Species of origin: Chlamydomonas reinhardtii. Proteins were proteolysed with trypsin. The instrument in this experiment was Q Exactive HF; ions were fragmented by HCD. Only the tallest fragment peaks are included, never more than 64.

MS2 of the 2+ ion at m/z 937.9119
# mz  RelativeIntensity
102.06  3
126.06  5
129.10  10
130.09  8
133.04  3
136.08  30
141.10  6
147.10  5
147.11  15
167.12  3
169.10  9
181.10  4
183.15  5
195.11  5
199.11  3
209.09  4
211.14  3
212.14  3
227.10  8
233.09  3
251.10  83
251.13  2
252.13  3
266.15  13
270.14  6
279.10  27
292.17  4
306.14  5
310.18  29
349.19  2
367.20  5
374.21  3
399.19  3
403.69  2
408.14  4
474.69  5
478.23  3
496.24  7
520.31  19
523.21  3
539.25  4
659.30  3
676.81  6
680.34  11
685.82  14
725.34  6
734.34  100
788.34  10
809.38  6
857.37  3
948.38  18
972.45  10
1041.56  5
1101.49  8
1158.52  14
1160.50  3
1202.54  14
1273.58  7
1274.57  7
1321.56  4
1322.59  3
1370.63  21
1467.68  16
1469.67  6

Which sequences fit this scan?
1. DYEPPATEYEC(cam)PLYK (very high)

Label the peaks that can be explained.
immonium E 102.06; y1-H2O 129.10; y1-NH3 130.09; immonium C(cam) 133.04; immonium Y 136.08; internal PA-CO 141.10; y1 147.11; internal PP-CO 167.12; internal PA 169.10; internal PL-CO 183.15; internal PP 195.11; internal EP-CO 199.11; internal EP-H2O 209.09; internal PL 211.14; internal EP 227.10; a2 251.10; internal PAT-H2O 252.13; internal PPA 266.15; internal PAT 270.14; b2 279.10; y2-H2O 292.17; y2 310.18; internal PPAT 367.20; internal PLY 374.21; internal PATE 399.19; b3 408.14; internal PPATE 496.24; y4 520.31; internal PPATEY 659.30; y11-H2O++ 676.81; y5 680.34; y11++ 685.82; y12-H2O++ 725.34; y12++ 734.34; y7 972.45; y8 1101.49; y9 1202.54; y10 1273.58; y11 1370.63; y12 1467.68

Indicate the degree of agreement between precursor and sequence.
Error in ppm: +0.6 (calculated m/z 937.9113).

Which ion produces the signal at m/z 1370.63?
The peak at m/z 1370.63 belongs to y11, i.e. the last 11 residues (PATEYECPLYK), charge 1+.

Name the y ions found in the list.
y1, y2, y4, y5, y7, y8, y9, y10, y11 and y12.